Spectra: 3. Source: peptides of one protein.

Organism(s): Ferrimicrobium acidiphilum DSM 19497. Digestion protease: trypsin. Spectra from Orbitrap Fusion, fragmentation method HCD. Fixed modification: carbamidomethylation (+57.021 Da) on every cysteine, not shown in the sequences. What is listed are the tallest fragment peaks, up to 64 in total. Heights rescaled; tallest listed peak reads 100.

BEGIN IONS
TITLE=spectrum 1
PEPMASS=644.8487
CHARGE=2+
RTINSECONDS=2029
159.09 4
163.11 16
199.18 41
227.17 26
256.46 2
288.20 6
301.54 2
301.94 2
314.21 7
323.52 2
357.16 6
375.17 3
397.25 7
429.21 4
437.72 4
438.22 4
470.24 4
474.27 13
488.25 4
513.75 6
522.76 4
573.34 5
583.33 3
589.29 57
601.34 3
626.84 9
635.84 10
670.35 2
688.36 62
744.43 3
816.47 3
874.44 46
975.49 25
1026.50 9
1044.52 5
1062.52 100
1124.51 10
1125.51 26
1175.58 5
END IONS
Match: LLSTWVN(+0.98)GELR 99%
What each peak is:
1062.52: y_9
688.36: y_6
589.29: y_5
874.44: y_7
199.18: a_2
227.17: b_2
975.49: y_8
474.27: y_4
635.84: p-H2O(2+)
397.25: b_4-H2O
314.21: b_3
357.16: int(STW-H2O)
288.20: y_2
1044.52: y_9-H2O
573.34: a_5
522.76: y_9-H2O(2+)
159.09: Imm-W
488.25: y_8(2+)
429.21: y_7-NH3(2+)
437.72: y_7(2+)
375.17: int(STW)
583.33: b_5-H2O
601.34: b_5
670.35: y_6-H2O

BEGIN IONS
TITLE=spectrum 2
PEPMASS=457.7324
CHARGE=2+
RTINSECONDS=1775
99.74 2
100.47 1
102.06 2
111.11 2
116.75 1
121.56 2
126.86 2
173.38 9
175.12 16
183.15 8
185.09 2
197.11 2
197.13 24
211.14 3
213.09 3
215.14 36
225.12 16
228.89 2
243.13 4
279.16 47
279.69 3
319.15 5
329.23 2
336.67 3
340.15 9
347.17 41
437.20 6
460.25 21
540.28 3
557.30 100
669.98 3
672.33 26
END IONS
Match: ELDPLGDR 99%
What each peak is:
557.30: y_5
279.16: y_5(2+)
347.17: y_3
215.14: a_2
672.33: y_6
460.25: y_4
225.12: b_2-H2O
175.12: y_1
340.15: b_3-H2O
183.15: int(PL-CO)
437.20: b_4-H2O
243.13: b_2
213.09: int(DP)
336.67: y_6(2+)
211.14: int(PL)
185.09: int(DP-CO)
102.06: a_1

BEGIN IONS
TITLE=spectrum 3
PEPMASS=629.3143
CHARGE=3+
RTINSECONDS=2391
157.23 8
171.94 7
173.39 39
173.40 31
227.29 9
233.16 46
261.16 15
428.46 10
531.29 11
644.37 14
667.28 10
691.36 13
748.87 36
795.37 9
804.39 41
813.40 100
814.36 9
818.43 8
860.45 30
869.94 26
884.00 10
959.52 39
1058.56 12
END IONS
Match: FLQ(+0.98)N(+0.98)GDHIVSEIEGIGR 99%
What each peak is:
813.40: y_15(2+)
233.16: a_2
804.39: y_15-H2O(2+)
959.52: y_9
748.87: y_14(2+)
860.45: y_8
869.94: y_16(2+)
261.16: b_2
644.37: y_6
691.36: y_13(2+)
531.29: y_5

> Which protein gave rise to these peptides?
Ureidoglycolate lyase (FEAC_17270, A0A0D8FT94).

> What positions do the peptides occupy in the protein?
ELDPLGDR (193-200), LLSTWVNGELR (201-211), FLQNGDHIVSEIEGIGR (259-275).

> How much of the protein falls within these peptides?
36 of its 283 residues (13%).